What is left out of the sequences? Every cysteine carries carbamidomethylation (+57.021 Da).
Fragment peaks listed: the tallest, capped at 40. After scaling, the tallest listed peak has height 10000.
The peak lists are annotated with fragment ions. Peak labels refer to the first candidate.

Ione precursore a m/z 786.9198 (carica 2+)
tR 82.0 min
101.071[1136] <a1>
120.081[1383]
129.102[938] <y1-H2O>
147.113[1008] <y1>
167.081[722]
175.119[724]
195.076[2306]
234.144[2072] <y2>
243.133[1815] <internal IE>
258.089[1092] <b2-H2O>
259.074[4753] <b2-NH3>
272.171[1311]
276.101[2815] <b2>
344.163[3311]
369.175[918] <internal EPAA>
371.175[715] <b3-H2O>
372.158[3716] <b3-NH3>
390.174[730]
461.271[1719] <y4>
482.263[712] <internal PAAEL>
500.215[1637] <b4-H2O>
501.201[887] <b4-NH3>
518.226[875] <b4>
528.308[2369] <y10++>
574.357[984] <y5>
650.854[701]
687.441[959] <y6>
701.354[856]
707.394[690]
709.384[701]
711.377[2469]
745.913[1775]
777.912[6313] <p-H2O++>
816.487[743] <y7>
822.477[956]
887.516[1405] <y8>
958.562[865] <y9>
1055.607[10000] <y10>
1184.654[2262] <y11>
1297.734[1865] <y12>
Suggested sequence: QM[Oxidation]IEPAAELLNISK (99%)
Monoisotopic mass: 1571.8229 Da
Mass error: +1.4 ppm
Intensity explained: 75%
Bond coverage: 11 of 13
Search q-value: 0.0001
From protein: phosphoserine phosphatase (AXG93_3217s1560, A0A176VWF6)
Residues the ladder does not order: Q1-M2, N11-I12

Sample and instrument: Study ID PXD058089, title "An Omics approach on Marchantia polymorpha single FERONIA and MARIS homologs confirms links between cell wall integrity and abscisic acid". The sample is from Marchantia polymorpha. Conditions of this sample: run type: fraction series; material: thallus with rhizoids; pooled conditions: Tak-1, Tak-2, Mpfer-1, Mpmri-1; extract: strong cation exchange fractionation; fraction: SCX fraction 5. Proteins were digested with trypsin. MS instrument: Q Exactive Plus | fragmentation: HCD.